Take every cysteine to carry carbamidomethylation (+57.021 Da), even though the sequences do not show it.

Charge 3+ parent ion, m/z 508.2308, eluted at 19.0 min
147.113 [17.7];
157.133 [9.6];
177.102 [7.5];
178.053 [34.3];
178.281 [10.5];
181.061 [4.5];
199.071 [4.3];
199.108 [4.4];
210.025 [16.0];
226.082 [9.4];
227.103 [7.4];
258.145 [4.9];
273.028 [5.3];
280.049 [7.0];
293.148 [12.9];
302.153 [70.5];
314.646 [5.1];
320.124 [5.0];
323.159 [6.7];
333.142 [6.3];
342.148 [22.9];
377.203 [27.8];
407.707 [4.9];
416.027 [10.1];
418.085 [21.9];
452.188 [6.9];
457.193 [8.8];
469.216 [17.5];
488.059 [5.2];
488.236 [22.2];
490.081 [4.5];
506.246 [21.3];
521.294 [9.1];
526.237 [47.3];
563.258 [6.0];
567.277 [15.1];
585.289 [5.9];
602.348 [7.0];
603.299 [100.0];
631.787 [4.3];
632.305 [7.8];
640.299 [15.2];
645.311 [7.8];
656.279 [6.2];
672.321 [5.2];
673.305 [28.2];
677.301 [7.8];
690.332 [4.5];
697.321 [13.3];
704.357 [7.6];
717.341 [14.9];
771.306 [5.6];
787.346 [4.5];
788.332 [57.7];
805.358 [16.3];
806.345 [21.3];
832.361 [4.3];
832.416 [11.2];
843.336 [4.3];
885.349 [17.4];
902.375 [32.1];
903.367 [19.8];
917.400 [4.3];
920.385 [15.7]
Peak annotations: 147.113 is y_1 | 199.108 is internal-PE-CO | 226.082 is b_2-H2O | 227.103 is internal-PE | 258.145 is y_2-H2O | 293.148 is y_5-H2O^2+ | 302.153 is y_5^2+ | 320.124 is internal-GFD | 377.203 is y_3 | 452.188 is b_8-NH3^2+ | 457.193 is internal-PETE | 469.216 is b_4-H2O | 488.236 is y_4-H2O | 506.246 is y_4 | 526.237 is b_5-H2O | 585.289 is y_5-H2O | 603.299 is y_5 | 631.787 is y_11-NH3^2+ | 640.299 is y_11^2+ | 673.305 is b_6-H2O | 697.321 is y_12^2+ | 717.341 is y_6 | 788.332 is b_7-H2O | 806.345 is b_7 | 832.361 is y_7 | 902.375 is b_8-H2O | 903.367 is b_8-NH3 | 920.385 is b_8
Candidates, best first: {"ENSRGFDNPETEK": "99%"}
Calculated monoisotopic mass: 1521.6696 Da
Mass error: +0.7 ppm
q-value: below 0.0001
Protein match: Uncharacterized protein KIAA1671 (KIAA1671, Q9BY89)
Location: 671-683
Species: Homo sapiens
Residues the ladder does not order: S3-F6, T11-E12

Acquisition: The study's record names Homo sapiens and Mus musculus. Sample details: genotype: JMJD5 catalytically dead mutant. Digest: trypsin. MS instrument: Orbitrap Fusion Lumos | fragmentation: HCD.